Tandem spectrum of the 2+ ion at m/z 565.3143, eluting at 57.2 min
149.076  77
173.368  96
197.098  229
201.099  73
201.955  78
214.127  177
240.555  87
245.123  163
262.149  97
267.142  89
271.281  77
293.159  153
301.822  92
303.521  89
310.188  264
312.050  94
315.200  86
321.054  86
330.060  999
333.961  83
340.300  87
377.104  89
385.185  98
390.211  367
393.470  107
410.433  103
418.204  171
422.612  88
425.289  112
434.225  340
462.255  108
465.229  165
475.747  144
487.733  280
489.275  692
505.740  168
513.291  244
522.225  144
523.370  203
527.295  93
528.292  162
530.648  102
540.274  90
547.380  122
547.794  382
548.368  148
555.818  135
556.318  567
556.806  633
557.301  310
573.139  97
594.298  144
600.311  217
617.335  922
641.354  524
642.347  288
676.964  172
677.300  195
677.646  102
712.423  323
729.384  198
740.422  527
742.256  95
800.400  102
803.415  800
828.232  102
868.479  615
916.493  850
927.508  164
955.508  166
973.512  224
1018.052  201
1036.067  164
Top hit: GRLWQVQSR
ID confidence: high
Other candidates: nothing close
Mods: none
Chemical formula: C49H80N18O13
Matched intensity: 51%
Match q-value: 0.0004
Protein match: Serine/threonine-protein kinase Kist (UHMK1, Q8TAS1)
Protein positions: 20-28
Stretches of unproven order: G1-R2
Fragment matches:
- 214.127: b2
- 245.123: y2-NH3
- 262.149: y2
- 310.188: b3-NH3
- 390.211: y3
- 489.275: y4
- 513.291: b4
- 527.295: int(LWQV)
- 528.292: y8-NH3++
- 556.318: parent-H2O++
- 556.806: parent-NH3++
- 600.311: y5-NH3
- 617.335: y5
- 641.354: b5
- 712.423: a6
- 740.422: b6
- 803.415: y6
- 868.479: b7
- 916.493: y7
- 927.508: a8
- 955.508: b8

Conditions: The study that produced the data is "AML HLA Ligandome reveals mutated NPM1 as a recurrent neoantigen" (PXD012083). Sample organism: Homo sapiens. Recorded for this sample: material: peripheral blood mononuclear cells; clinical group: acute myeloid leukemia; extract: HLA-bound peptides (immunoprecipitation). The samples were not digested with a protease. Fragmented using CID.